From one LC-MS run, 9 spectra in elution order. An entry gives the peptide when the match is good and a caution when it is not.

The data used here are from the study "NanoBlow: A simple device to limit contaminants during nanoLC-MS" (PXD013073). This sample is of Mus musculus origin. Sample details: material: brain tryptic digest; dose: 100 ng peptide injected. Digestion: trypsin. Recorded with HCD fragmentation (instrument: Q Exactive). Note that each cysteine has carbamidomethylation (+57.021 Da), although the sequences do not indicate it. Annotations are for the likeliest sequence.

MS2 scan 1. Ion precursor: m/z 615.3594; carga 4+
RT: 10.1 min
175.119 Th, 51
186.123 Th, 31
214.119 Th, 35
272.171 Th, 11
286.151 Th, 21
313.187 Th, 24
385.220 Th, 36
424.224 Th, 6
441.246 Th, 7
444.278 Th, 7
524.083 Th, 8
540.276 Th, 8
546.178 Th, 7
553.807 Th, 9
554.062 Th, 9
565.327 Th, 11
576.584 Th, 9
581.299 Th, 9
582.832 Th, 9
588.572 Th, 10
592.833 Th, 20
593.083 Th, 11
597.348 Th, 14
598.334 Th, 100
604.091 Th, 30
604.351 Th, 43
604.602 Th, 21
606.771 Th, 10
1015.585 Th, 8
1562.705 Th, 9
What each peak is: none
Match: unidentified

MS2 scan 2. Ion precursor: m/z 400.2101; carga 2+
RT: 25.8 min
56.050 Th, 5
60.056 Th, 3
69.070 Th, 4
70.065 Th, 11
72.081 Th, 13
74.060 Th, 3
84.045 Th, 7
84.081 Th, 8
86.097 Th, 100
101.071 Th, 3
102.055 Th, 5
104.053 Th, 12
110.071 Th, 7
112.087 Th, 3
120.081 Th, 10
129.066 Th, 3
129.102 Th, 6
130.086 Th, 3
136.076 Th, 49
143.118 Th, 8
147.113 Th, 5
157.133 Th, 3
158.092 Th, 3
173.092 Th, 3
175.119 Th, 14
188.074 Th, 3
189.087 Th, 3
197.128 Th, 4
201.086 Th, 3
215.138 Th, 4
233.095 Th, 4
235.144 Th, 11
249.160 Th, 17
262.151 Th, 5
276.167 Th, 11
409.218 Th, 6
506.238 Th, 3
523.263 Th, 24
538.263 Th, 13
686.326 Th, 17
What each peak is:
  175.12 y1 +R
  262.15 y2 +S
  409.22 y3 +F
  523.26 y5 +GG
  686.33 y6 +Y
  538.26 b5
  158.09 y1-NH3
  506.24 y5-NH3
  249.16 a2
  86.10 imm L/I
  112.09 imm R-NH3
  120.08 imm F
  136.08 imm Y
Match: LYGGFSR
Confidence in the match: secure
Modified residues: none
Explained intensity: 63%

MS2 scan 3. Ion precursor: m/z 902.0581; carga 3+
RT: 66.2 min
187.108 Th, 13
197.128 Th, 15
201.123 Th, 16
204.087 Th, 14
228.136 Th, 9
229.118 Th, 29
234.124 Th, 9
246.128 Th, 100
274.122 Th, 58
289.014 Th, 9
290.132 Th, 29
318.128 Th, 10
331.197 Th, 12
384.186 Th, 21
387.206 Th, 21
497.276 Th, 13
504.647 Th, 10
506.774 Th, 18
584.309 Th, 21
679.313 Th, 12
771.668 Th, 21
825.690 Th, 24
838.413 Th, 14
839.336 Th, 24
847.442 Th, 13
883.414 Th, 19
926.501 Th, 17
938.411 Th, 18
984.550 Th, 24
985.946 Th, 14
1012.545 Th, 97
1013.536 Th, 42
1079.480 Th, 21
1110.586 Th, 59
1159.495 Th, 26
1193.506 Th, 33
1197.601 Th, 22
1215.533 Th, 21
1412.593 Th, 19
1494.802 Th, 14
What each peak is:
  679.31 y5
  839.34 y6 +C
  938.41 y7 +V
  1412.59 y12
  985.95 y17 2+
  1215.53 y21 2+
  274.12 b2 +CI
  387.21 b3 +L
  246.13 a2
Match: CILCGEQLGM(ox)LGSACVVCEDCKK via the M+1 peak
Confidence in the match: favoured
Alternative assignments: CILCGEQ(deam)LGM(ox)LGSACVVCEDCKK (outside chance)
The extra dalton could be deamidation or an isotope peak.

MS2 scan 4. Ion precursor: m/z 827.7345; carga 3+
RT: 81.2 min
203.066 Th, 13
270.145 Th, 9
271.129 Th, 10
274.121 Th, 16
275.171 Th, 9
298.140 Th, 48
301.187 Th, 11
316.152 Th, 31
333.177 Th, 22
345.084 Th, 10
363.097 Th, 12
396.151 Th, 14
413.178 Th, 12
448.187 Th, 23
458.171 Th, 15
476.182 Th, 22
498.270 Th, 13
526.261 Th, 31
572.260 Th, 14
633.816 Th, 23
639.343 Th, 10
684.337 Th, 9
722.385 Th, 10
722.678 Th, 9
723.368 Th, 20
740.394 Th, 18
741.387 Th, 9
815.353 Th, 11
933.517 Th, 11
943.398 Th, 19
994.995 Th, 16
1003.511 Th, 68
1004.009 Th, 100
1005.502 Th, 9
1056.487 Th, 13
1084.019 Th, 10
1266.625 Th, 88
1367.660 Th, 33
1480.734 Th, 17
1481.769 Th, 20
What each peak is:
  275.17 y2 +QK
  572.26 y4 +CH
  815.35 y6 +QD
  943.40 y7 +Q
  1056.49 y8 +L
  1266.63 y10 +PL
  633.82 y10 2+
  1367.66 y11 +T
  684.34 y11 2+
  1480.73 y12 +L
  1003.51 y18 2+
  203.07 b2 +N(deam)S
  316.15 b3 +L
  476.18 b4 +C
  995.00 y18-NH3 2+
  298.14 b3-H2O
  458.17 b4-H2O
  448.19 a4
  274.12 internal-LC
  413.18 internal-PSGGN
  526.26 internal-PSGGNI
  1004.01 y18 2+ M+1
Match: N(deam)SLCPSGGNILTPLLQQDCHQK
Confidence in the match: secure
Modified residues: deamidation on N1
Explained intensity: 73%

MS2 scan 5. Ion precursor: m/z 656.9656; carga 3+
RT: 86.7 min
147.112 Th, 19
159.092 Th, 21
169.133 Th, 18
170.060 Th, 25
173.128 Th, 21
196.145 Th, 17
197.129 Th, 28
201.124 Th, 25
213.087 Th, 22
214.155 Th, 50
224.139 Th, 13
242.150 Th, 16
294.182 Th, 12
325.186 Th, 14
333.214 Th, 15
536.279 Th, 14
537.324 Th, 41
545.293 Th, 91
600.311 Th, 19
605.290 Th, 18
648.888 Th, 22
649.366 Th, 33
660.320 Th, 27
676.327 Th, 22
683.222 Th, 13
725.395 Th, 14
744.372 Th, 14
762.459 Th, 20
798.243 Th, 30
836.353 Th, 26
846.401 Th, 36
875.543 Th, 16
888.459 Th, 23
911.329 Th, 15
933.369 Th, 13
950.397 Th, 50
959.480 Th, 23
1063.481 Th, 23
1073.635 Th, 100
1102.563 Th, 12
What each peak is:
  147.11 y1 +K
  333.21 y3 +SV
  545.29 y5 +PD
  660.32 y6 +D
  846.40 y7 +W
  959.48 y8 +I
  201.12 b2 +IS
  683.22 b7
  798.24 b8 +D
  911.33 b9 +L
  173.13 a2
  159.09 imm W
Match: ISVGSDADLVIWDPDSVK plus an iron(III) ion in place of three protons (+52.911 Da), site not determined
Confidence in the match: probable

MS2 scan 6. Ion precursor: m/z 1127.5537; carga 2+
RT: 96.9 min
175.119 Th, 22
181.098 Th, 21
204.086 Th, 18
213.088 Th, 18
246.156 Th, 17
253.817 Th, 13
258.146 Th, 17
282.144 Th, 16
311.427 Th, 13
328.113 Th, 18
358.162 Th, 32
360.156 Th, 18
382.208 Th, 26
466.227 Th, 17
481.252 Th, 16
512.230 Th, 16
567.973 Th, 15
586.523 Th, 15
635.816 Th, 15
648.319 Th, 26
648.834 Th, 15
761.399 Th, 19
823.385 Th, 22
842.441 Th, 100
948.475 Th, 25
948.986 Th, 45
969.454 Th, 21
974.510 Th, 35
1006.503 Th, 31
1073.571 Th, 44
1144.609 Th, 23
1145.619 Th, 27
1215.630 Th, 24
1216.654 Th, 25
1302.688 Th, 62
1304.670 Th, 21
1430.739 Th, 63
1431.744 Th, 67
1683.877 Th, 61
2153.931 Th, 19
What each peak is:
  175.12 y1 +R
  246.16 y2 +A
  648.32 y5 +CEL
  761.40 y6 +I
  974.51 y8 +NV
  1073.57 y9 +V
  1144.61 y10 +A
  1215.63 y11 +A
  1302.69 y12 +S
  1430.74 y13 +Q
  1683.88 y16 +PGV
  842.44 y16 2+
  948.48 y18 2+ +PD
  358.16 b3 +LED
  823.39 b8
  213.09 internal-DP
  328.11 internal-DPD
  382.21 internal-PGVQ
  466.23 internal-PDPGV
  1145.62 y10 M+1
  1431.74 y13 M+1
Match: LEDPDPGVQSAAVNVICELAR via the M+1 peak
Confidence in the match: probable
Modified residues: only the fixed ones
Explained intensity: 67%

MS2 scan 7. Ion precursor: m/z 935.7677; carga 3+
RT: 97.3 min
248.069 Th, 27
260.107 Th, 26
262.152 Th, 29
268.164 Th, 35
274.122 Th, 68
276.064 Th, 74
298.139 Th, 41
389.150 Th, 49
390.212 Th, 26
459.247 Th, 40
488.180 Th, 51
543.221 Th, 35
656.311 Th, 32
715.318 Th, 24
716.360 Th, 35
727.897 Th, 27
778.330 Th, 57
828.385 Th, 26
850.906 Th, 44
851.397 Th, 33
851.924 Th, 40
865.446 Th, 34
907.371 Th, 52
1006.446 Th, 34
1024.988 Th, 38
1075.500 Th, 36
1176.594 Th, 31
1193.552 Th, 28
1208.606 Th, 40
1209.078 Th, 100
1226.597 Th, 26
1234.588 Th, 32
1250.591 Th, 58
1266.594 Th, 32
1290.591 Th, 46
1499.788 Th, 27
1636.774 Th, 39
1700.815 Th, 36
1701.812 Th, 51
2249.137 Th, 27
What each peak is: none
Match: none found

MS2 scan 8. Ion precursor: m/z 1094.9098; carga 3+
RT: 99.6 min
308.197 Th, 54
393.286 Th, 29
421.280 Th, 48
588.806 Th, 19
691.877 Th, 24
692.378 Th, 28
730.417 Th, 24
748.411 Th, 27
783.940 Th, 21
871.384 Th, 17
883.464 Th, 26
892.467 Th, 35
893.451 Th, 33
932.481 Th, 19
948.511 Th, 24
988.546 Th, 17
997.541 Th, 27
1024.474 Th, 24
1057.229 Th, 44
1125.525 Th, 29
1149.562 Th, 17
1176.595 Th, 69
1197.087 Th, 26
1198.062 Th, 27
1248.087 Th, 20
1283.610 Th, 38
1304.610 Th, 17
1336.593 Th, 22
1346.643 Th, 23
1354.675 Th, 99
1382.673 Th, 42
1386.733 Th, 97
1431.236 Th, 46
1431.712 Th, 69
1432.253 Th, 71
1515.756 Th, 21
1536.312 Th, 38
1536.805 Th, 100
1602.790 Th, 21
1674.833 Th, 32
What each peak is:
  730.42 y6
  932.48 y8 +SD
  1176.60 y10 +PF
  588.81 y10 2+
  1386.73 y12 +PI
  1515.76 y13 +E
  1602.79 y14 +S
  1431.24 y26 2+
  1536.31 y28 2+ +PL
  308.20 b3 +LPP
  421.28 b4 +L
  748.41 b14 2+
  948.51 b18 2+
  988.55 b19-NH3 2+
  393.29 a4
  1536.81 y28 2+ M+1
Match: LPPLPSLTSQPHQVLASEPIPFSDLQQVSR via the M+1 peak
Confidence in the match: probable
Modified residues: none
Explained intensity: 45%

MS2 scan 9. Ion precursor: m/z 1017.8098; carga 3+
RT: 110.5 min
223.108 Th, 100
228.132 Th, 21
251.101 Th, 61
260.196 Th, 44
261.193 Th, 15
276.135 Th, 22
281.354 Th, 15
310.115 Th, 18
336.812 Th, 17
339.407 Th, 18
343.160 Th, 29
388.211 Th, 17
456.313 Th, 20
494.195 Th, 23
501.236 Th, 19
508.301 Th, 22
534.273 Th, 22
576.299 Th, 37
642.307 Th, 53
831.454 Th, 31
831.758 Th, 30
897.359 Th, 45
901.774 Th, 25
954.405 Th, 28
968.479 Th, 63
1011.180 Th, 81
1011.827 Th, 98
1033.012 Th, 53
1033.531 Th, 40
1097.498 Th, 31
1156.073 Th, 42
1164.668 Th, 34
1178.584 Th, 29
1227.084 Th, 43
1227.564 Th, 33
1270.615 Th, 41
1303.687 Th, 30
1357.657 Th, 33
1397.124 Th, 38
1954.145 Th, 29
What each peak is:
  260.20 y2 +LK
  576.30 y5 +SND
  831.45 y8 +AAI
  1033.01 y19 2+
  1227.08 y23 2+
  1270.62 y24 2+ +S
  1357.66 y26 2+ +SS
  251.10 b2 +SY
  494.20 b5-H2O
  223.11 a2
  343.16 internal-NLD
Match: SYSSSSGSLMPSLENLDLSQVAAISNDLK, carrying a calcium ion in place of two protons (+37.947 Da) at an undetermined site
Confidence in the match: uncertain